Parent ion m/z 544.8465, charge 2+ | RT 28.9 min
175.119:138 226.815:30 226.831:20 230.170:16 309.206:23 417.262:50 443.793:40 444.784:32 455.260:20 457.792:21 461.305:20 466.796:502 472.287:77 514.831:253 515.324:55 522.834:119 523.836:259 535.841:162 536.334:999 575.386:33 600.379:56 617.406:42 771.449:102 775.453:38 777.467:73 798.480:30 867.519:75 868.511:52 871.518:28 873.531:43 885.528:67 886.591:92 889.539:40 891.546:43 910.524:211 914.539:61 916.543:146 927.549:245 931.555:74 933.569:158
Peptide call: (tmtpro)-GVRPTVR
Reliability: 0.80
Measured neutral mass: 1087.678 Da
Assignments: 175.119: y1; 455.260: y4-17; 457.792: b6(2+); 461.305: b2; 472.287: y4; 535.841: p-18(2+); 536.334: p-17(2+); 600.379: b3-17; 617.406: b3; 798.480: b5-17

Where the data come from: Proteolysis was carried out with trypsin. MS used: Orbitrap Fusion Lumos.